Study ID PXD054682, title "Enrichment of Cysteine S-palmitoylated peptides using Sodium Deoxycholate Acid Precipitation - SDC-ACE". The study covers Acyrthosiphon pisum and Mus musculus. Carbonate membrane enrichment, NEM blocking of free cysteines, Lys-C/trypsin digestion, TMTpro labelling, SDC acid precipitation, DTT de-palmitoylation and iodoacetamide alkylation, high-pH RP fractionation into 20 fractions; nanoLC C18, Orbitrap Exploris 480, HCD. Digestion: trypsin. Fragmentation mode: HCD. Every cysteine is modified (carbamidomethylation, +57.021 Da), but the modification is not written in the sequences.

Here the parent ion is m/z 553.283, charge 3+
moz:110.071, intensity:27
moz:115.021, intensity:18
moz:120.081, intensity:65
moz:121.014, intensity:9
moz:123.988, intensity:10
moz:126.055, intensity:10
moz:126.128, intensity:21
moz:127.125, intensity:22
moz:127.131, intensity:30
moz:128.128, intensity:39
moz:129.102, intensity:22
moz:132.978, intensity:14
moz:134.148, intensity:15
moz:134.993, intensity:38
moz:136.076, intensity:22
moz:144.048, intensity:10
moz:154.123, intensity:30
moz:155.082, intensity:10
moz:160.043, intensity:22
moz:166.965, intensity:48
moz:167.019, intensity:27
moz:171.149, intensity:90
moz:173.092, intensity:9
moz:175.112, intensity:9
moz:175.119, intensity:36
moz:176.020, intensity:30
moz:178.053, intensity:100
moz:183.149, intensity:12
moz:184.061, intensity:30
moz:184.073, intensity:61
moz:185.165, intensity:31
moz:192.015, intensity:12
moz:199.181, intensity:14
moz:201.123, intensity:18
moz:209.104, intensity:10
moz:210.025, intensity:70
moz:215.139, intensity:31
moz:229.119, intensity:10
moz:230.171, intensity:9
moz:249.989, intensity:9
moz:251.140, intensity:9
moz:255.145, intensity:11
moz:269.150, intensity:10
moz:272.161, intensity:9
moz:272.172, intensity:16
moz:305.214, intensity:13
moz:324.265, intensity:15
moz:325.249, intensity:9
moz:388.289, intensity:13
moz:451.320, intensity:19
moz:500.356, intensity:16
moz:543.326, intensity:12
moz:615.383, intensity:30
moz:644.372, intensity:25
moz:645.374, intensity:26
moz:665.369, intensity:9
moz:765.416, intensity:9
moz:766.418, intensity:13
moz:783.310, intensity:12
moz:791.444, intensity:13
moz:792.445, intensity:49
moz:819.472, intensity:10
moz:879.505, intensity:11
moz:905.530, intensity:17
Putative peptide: AHACVDEFLDLVLR - good, 90%
Modifications: only the fixed ones; Chemical formula: C73H116N20O22S; Calculated mass: 1656.8294 Da; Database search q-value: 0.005; Protein: Perilipin-5 (Plin5, Q8BVZ1); Residues the ladder does not order: A1-H2, A3-E7, F8-L9, L11-L13
Annotation: 120.08 is F immonium, 175.12 is y1, 615.38 is y5, 110.07 is H immonium, 500.36 is y4, 783.31 is b7, 209.10 is b2